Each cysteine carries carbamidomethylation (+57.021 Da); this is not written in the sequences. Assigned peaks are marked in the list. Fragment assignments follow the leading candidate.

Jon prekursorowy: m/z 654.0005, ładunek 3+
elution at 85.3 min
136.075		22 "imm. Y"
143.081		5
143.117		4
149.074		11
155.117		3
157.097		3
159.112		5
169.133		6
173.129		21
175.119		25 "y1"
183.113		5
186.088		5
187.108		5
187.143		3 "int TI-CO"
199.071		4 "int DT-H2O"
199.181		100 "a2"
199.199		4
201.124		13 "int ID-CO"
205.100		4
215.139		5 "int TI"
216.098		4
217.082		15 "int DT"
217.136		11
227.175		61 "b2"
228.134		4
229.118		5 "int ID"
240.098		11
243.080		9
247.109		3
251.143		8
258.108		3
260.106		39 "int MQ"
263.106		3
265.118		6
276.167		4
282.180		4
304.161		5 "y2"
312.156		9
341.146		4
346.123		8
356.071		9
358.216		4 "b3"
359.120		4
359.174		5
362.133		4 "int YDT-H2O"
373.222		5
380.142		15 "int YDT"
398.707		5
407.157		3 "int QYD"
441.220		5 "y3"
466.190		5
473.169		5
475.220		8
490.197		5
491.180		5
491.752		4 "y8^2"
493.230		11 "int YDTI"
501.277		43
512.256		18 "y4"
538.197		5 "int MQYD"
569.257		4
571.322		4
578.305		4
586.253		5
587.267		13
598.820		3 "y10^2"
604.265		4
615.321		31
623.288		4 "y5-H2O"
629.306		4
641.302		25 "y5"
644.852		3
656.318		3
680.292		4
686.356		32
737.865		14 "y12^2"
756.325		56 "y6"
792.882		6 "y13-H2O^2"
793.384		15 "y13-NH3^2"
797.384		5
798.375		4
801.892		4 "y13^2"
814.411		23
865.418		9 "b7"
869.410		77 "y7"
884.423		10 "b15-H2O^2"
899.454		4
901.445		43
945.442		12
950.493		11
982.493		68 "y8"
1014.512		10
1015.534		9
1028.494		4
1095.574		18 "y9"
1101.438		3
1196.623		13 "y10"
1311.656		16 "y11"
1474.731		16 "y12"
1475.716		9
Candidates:
1. LLMQYDTIIIDEAHER (confident)
Formula: C86H138N22O28S
Precursor mass error: +1.3 ppm
Explained intensity: 58%
Bond coverage: 14 of 15
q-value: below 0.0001
Protein: ATP-dependent RNA helicase HrpA (hrpA, P43329)
Protein positions: 187-202
Observed mass: 1958.980 Da
Residues whose order the peaks leave open: none

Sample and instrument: Biological source: Escherichia coli. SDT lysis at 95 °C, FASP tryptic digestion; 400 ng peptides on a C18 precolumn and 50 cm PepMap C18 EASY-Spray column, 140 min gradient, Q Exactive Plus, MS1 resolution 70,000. Conditions of this sample: strain: K-12; material: cell pellet; medium: M9 minimal medium with glucose. Enzyme used for proteolysis: trypsin. Fragmentation by HCD; spectra measured on Q Exactive Plus.